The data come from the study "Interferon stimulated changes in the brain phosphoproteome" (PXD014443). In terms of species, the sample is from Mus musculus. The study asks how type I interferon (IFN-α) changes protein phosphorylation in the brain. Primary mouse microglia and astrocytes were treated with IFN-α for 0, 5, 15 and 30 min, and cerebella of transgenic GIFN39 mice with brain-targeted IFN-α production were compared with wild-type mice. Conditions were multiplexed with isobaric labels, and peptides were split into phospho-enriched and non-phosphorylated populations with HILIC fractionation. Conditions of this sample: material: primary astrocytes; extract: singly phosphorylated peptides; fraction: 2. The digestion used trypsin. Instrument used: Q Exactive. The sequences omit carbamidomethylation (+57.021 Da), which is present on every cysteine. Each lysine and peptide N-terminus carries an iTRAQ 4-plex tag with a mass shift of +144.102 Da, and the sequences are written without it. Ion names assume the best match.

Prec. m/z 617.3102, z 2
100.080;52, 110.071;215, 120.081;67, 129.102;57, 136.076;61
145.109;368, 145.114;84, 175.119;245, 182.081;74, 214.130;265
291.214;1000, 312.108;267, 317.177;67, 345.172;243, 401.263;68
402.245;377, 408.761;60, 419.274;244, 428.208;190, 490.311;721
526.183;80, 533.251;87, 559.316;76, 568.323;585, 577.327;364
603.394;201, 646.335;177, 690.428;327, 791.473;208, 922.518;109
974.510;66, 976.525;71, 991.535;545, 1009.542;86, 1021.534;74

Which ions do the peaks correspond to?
[(145.109, "tag ion"), (291.214, "y1"), (312.108, "b1"), (345.172, "b2-H3PO4"), (401.263, "y2-H2O"), (402.245, "y2-NH3"), (419.274, "y2"), (490.311, "y3"), (526.183, "b3-H2O"), (533.251, "b4-H3PO4"), (568.323, "prec-H3PO4^2+"), (603.394, "y4"), (646.335, "b5-H3PO4"), (690.428, "y5"), (791.473, "y6"), (922.518, "y7")]

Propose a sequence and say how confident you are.
S(ph)MTSLAQK [99%]

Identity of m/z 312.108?
The peak at m/z 312.108 is assigned to b1, which represents the first residue (S), charge 1+.

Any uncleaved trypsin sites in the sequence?
No missed cleavages.

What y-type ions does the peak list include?
y1, y2, y3, y4, y5, y6 and y7.

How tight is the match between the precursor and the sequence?
m/z (calc) = 617.3113; error = -1.7 ppm.